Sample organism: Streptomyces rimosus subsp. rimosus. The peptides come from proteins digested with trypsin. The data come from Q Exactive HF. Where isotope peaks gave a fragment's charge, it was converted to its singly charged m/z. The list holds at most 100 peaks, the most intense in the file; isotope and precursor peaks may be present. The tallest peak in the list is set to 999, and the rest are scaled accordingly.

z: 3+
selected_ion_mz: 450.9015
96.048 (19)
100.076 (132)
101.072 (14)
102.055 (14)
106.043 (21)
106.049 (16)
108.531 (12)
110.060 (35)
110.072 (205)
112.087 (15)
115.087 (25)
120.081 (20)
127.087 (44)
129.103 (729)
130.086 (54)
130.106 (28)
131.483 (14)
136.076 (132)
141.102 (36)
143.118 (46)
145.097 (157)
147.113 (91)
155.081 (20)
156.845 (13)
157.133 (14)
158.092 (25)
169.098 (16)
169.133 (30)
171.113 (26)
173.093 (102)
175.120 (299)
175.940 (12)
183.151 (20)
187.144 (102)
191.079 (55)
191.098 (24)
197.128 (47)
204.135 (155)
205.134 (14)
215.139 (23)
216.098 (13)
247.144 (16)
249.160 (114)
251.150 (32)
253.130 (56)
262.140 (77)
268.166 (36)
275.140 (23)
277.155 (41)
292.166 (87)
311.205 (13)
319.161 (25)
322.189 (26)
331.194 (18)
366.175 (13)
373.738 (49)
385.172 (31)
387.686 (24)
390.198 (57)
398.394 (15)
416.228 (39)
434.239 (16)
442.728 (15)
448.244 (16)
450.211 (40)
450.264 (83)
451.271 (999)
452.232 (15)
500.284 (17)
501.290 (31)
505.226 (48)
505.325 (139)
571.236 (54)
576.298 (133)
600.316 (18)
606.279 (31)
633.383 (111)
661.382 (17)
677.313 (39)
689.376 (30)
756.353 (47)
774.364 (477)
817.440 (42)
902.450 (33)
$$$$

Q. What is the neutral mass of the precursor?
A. Multiplying (m/z − 1.00728) by 3 gives a neutral mass of 1349.683 Da.

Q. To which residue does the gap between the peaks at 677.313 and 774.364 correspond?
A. The step is 97.051; proline (P) has residue mass 97.053 and matches it.

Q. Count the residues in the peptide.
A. A total of 13 residues.

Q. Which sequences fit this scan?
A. ATLYKPATDADGK
How sure: very high, 99%

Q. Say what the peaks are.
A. y1-H2O (129.103); y1-NH3 (130.086); y1-H2O 13C (130.106); imm. Y (136.076); a2 (145.097); y1 (147.113); b2-H2O (155.081); b2 (173.093); y2 (204.135); b3-H2O (268.166); y3 (319.161); int PATD (385.172); y8²⁺ (387.686); y4 (390.198); y9-H2O²⁺ (442.728); y5 (505.226); int PATDAD (571.236); y6 (606.279); y7 (677.313); y8-H2O (756.353); y8 (774.364)

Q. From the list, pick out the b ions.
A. b2.

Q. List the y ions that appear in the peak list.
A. y1, y2, y3, y4, y5, y6, y7 and y8.

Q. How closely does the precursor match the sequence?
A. Calculated m/z 450.9015 implies an error of 0.0 ppm.

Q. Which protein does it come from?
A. GMP reductase (guaB3, A0ABY3ZAC7), residues 202 to 214.